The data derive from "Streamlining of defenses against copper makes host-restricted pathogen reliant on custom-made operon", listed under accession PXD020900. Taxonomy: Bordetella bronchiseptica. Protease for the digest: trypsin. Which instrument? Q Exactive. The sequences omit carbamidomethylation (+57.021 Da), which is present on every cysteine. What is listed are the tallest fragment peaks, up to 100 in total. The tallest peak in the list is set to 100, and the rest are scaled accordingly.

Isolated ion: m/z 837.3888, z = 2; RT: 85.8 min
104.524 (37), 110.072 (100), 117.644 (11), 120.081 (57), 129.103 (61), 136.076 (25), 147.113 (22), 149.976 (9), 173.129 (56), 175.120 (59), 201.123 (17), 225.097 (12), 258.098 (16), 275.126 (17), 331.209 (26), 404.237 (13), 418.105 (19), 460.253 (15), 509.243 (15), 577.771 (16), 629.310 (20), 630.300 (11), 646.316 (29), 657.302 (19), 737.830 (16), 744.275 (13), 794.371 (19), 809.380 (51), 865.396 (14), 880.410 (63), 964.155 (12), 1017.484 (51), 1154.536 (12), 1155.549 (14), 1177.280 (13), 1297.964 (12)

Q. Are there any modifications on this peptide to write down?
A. Modifications to report: none.

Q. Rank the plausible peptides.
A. SLFGDHHAYGEEGVR (99%)

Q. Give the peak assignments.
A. 110.072 [imm. H] | 880.410 [y8] | 175.120 [y1] | 120.081 [imm. F] | 173.129 [a2] | 809.380 [y7] | 1017.484 [y9] | 646.316 [y6] | 331.209 [y3] | 136.076 [imm. Y] | 657.302 [b6] | 201.123 [b2] | 275.126 [internal HH] | 577.771 [y10^2] | 460.253 [y4] | 509.243 [y9^2] | 1155.549 [y10 isotope] | 865.396 [b8] | 1154.536 [y10]